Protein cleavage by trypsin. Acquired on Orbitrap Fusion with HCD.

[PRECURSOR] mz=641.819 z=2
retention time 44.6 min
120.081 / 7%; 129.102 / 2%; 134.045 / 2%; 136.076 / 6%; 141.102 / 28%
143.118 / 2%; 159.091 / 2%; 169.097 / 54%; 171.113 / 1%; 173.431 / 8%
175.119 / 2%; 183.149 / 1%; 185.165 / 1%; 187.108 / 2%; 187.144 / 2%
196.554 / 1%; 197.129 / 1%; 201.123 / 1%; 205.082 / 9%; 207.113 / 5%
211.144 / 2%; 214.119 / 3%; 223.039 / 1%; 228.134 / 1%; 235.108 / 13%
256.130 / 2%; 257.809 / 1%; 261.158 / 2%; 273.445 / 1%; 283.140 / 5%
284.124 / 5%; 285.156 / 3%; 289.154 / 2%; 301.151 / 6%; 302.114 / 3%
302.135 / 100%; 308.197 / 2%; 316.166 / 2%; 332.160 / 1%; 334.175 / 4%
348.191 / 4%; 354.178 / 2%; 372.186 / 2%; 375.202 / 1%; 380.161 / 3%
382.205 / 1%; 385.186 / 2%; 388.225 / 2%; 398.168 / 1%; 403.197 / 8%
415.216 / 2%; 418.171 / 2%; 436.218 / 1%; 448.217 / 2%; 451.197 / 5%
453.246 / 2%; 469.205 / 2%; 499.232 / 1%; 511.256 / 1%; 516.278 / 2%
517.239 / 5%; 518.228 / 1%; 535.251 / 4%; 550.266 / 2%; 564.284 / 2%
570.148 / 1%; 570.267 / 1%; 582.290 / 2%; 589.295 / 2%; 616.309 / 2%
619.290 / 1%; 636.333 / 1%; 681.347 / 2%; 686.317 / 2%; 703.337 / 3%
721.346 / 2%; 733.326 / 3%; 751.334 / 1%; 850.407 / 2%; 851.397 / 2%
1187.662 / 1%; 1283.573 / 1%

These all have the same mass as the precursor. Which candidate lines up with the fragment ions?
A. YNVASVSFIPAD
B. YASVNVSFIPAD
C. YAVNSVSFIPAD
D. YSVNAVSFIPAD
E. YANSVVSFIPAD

C fits best.

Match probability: 0.99
Fragment assignments:
- y1, 134.045
- y2, 205.082
- y3, 302.135
- y4, 415.216
- b2, 235.108
- b3, 334.175
- b4, 448.217
- b5, 535.251
- b7, 721.346
- y3-H2O, 284.124
- b3-H2O, 316.166
- b5-H2O, 517.239
- b5-NH3, 518.228
- b6-H2O, 616.309
- b7-H2O, 703.337
- b8-H2O, 850.407
- b8-NH3, 851.397
- a2, 207.113
- PA-CO internal, 141.102
- AV-CO internal, 143.118
- PA internal, 169.097
- AV internal, 171.113
- IP-CO internal, 183.149
- SV internal, 187.108
- IP internal, 211.144
- VN internal, 214.119
- FI internal, 261.158
- VNS-H2O internal, 283.140
- AVN internal, 285.156
- VNS internal, 301.151
- SFI internal, 348.191
- AVNS internal, 372.186
- Imm-F, 120.081
- Imm-Y, 136.076